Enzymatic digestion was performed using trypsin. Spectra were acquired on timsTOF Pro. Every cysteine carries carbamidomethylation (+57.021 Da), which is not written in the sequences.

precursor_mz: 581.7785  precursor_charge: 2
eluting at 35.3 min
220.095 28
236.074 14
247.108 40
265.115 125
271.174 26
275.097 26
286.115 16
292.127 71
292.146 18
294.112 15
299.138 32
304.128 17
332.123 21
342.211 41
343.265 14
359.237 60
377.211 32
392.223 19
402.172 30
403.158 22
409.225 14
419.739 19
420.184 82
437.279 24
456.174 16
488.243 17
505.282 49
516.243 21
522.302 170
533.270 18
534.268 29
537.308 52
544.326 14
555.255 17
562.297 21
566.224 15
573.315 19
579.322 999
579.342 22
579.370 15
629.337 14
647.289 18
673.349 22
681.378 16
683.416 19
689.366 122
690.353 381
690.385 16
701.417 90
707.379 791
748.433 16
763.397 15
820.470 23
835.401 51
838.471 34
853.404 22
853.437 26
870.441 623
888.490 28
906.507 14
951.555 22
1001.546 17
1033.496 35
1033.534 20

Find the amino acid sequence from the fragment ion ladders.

The 2+ precursor at m/z 581.7785 corresponds to a neutral mass of 1161.542 Da.

With water plus a proton (19.018) as the starting point, the y ladder from the C-terminus reads:
y? 359.237: +340.219 = residues not identified by this step
y? 522.302: +163.065 = Y
y? 579.322: +57.020 = G
y? 707.379: +128.057 = Q
y? 870.441: +163.062 = Y
y? 1033.496: +163.055 = Y
Beyond the last y ion, up to the whole peptide (MH+): 129.05 = E

These steps get as far as EYYQGY{340.219}, leaving the gaps open.

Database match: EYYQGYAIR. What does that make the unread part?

340.219 = AIR (calculated 340.222)
Its calculated mass is 1161.545 Da, and the precursor gives 1161.542.

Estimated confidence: 0.99
Annotated peaks: 265.12 a2; 271.17 y2-NH3; 275.10 b2-H2O; 292.13 int. YQ; 342.21 y3-NH3; 359.24 y3; 420.18 int. QGYA; 456.17 b3; 522.30 y4; 562.30 y5-NH3; 566.22 b4-H2O; 579.32 y5; 690.35 y6-NH3; 707.38 y6; 853.40 y7-NH3; 870.44 y7; 1033.50 y8